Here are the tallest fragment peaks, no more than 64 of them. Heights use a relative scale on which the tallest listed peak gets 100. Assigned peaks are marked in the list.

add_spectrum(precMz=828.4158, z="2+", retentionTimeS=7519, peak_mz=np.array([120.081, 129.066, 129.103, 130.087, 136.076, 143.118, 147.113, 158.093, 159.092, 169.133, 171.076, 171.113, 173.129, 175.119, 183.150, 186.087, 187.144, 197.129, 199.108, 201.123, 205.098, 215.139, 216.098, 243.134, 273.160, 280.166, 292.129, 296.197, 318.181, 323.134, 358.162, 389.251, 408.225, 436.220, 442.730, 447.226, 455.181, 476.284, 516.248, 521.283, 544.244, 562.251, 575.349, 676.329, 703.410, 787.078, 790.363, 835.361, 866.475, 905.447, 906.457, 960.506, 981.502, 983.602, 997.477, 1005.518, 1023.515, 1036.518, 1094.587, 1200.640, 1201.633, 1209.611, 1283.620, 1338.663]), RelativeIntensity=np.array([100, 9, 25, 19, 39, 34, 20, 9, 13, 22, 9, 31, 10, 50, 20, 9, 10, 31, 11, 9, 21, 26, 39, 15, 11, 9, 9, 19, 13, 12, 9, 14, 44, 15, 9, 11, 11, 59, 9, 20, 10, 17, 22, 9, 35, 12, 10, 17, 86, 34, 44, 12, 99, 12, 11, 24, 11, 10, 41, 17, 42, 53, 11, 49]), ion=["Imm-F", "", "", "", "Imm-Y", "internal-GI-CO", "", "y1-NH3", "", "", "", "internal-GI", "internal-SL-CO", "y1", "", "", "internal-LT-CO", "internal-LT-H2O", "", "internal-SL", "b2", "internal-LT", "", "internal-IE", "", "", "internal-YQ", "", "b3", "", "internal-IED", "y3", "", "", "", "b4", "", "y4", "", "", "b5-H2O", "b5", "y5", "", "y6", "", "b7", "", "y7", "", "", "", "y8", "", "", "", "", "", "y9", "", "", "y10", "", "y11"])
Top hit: FGIEDLDYQVSLTR
Confidence in the match: 99%
Mods: none
Chemical formula: C74H114N18O25
Monoisotopic mass: 1654.8203 Da
Explained intensity: 60%
Bond coverage: 11 of 13
Neutral mass: 1654.817 Da

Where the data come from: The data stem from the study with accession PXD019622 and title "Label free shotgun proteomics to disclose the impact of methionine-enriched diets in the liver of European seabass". Sample origin: Dicentrarchus labrax. Sample details: material: liver; time: 85 days of feeding. Peptides were generated by digestion with trypsin. Run on Q Exactive.